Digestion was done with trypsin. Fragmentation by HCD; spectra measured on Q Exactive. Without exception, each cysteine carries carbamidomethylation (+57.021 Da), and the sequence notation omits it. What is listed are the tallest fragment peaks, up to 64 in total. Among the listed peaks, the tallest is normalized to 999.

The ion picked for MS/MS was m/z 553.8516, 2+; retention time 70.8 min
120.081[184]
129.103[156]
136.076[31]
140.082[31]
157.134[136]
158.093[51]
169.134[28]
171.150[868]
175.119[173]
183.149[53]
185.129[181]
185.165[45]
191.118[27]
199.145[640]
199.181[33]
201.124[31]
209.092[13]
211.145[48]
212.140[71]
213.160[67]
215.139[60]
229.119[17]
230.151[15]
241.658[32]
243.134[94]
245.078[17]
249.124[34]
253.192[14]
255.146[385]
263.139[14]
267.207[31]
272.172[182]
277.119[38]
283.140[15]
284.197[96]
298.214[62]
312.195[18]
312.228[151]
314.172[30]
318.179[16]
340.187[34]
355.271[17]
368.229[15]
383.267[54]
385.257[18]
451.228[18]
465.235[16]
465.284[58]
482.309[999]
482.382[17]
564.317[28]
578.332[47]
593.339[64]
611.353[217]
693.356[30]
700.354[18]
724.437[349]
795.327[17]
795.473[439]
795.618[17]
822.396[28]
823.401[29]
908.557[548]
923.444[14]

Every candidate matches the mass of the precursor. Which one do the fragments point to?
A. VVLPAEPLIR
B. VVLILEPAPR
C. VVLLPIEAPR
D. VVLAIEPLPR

Selected: D, VVLAIEPLPR. b and y ion matches: 5 for A, 6 for B, 6 for C and 11 for D.

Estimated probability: 0.99
Peak annotations: 157.134 -> int LA-CO | 158.093 -> y1-NH3+ | 171.150 -> a2+ | 175.119 -> y1+ | 183.149 -> int PL-CO | 185.129 -> int LA | 185.165 -> int VL-CO | 199.145 -> b2+ | 211.145 -> int PL | 213.160 -> int VL | 215.139 -> int IE-CO | 243.134 -> int IE | 255.146 -> y2-NH3+ | 272.172 -> y2+ | 284.197 -> int VLA | 298.214 -> int LAI | 312.228 -> b3+ | 314.172 -> int AIE | 340.187 -> int IEP | 355.271 -> a4+ | 368.229 -> y3-NH3+ | 383.267 -> b4+ | 385.257 -> y3+ | 465.284 -> y4-NH3+ | 482.309 -> y4+ | 593.339 -> y5-H2O+ | 611.353 -> y5+ | 724.437 -> y6+ | 795.473 -> y7+ | 908.557 -> y8+